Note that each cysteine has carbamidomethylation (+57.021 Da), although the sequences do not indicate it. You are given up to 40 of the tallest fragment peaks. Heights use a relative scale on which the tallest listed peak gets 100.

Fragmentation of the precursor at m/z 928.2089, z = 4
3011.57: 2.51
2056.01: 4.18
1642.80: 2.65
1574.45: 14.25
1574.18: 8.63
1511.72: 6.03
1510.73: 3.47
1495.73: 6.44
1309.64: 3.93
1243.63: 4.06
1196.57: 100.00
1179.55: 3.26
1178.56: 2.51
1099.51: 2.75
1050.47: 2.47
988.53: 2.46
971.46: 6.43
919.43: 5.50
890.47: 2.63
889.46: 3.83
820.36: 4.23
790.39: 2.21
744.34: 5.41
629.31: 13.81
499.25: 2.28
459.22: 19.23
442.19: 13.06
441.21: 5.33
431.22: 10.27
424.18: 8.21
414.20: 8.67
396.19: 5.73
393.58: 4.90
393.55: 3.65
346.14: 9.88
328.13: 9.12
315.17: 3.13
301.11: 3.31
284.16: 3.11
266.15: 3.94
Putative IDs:
#1 SGSNLPSVTNPDGLREDTIFVSNLPQNIDHDVMK, probability 0.90
Monoisotopic mass: 3708.8054 Da
Backbone bonds with an ion: 10 of 33
Protein: Fusion; RNA binding protein, putative (G4LVS7)
Residues: 202-235
Taxon: Schistosoma mansoni
Order not shown by the fragments: S1-N4, P6-R15, E16-V21, S22-N23, N27-I28, H30-K34
Fragment annotation: 1196.57 [y10], 459.22 [b5], 629.31 [y5], 442.19 [b5-NH3], 431.22 [a5], 346.14 [b4], 328.13 [b4-H2O], 1495.73 [b15], 971.46 [y8], 1511.72 [y13 isotope], 744.34 [y6], 441.21 [b5-H2O], 266.15 [internal PSV-H2O], 1309.64 [y11], 1510.73 [y13], 1179.55 [y10-NH3], 315.17 [internal SNL], 284.16 [internal PSV], 1099.51 [y9], 1178.56 [y10-H2O], 499.25 [internal PSVTN]

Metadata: Organism(s): Schistosoma mansoni. Conditions of this sample: material: esophageal fragment; time: adult, 45 days after mouse infection. Digested with trypsin.